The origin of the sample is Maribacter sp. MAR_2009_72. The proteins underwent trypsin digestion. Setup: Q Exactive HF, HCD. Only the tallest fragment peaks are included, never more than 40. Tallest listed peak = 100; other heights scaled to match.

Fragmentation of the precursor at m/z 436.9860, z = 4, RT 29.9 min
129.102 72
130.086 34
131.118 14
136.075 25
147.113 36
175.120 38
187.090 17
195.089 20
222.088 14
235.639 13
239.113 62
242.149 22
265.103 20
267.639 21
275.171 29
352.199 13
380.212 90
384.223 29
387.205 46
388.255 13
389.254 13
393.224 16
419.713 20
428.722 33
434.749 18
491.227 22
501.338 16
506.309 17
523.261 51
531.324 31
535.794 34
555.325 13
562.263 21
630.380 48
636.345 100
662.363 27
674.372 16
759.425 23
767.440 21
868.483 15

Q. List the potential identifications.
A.
- M[+15.9949]KNTALTTTHELLGAK: 99%

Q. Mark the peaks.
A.
129.102,y1-H2O
630.380,y6
147.113,y1
535.794,y10++
130.086,y1-NH3
275.171,y3
384.223,y7++
242.149,int LGA
491.227,b4
767.440,y7
562.263,b5
434.749,y8++
501.338,y5
868.483,y8
388.255,y4

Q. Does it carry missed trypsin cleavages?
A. The sequence shows 1: after K2.

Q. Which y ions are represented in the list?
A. y1, y3, y4, y5, y6, y7, y8 and y10.

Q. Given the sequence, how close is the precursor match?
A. The calculated m/z is 436.9870, so the error is -2.3 ppm.

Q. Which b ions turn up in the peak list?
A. b4 and b5.